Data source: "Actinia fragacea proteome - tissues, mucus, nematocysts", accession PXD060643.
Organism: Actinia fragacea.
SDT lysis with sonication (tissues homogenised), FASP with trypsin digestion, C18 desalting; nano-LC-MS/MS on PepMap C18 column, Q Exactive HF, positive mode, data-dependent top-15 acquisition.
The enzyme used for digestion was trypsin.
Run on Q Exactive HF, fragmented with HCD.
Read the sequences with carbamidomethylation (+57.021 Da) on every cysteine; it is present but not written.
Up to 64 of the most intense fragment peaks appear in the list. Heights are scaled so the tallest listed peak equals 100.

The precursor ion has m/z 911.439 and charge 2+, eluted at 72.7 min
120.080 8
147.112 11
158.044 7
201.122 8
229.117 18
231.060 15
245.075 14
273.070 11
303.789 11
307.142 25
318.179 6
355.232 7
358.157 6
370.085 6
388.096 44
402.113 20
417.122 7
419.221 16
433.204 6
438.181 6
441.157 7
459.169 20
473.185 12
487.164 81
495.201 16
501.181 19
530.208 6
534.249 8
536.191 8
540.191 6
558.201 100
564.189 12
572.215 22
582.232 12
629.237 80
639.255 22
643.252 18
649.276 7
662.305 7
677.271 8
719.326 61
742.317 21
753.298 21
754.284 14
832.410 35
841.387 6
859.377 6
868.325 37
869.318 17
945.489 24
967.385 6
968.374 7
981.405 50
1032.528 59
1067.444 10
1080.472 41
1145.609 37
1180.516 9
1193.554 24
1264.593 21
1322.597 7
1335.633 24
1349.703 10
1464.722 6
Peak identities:
y1: 147.112
y4: 419.221
y5: 534.249
y6: 662.305
y7: 719.326
y8: 832.410
y9: 945.489
y10: 1032.528
y11: 1145.609
y13: 1349.703
y14: 1464.722
b2: 229.117
b3: 358.157
b4: 473.185
b5: 530.208
b6: 677.271
b8-18: 859.377
a2: 201.122
a6: 649.276
int. GFL: 318.179
int. DEDG: 417.122
int. DGFL: 433.204
imm F: 120.080
Assignment: IDEDGFLSLLGQDGSQK
Estimated confidence: very strong
Backbone bonds with an ion: 13 of 16
Measured neutral mass: 1820.863 Da